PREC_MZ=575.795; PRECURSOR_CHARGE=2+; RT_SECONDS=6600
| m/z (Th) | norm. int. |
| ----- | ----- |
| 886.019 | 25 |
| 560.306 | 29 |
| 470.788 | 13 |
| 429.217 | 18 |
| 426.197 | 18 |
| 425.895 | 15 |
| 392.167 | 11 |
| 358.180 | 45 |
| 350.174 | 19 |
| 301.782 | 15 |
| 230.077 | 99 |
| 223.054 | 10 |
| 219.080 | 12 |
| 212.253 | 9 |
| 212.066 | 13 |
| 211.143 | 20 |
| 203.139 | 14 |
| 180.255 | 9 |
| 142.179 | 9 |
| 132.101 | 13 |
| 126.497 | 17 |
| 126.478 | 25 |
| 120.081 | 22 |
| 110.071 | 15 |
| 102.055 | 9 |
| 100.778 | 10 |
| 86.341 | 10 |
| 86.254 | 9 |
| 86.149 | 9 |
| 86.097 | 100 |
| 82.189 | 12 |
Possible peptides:
  DNITFPIM(+15.99)AL: 0.99
Mods: oxidation on M8 | Monoisotopic mass: 1149.5740 Da | Backbone bonds with an ion: 5 of 9 | Neutral mass: 1149.575 Da | Termini: one end was not made by the enzyme | Stretches of unproven order: D1-N2, I3-F5, P6-I7
Fragment assignments: imm. L/I 86.097 | imm. F 120.081 | y1+ 132.101 | y2+ 203.139 | PI internal 211.143 | b2-H2O+ 212.066 | M(+15.99)A internal 219.080 | b2+ 230.077 | y3+ 350.174 | PIM(+15.99) internal 358.180 | b4-H2O+ 426.197 | PIM(+15.99)A internal 429.217 | y5+ 560.306

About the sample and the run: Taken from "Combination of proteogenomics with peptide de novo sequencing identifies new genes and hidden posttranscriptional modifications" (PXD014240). The sample was obtained from Sordaria macrospora. Sample details: strain: R19027 (wild type); genotype: wild type; genome: PRJNA391581; material: mycelium; time: 7 days; medium: BMM liquid medium; method: trypsin digestion, pH 8. The digestion used trypsin.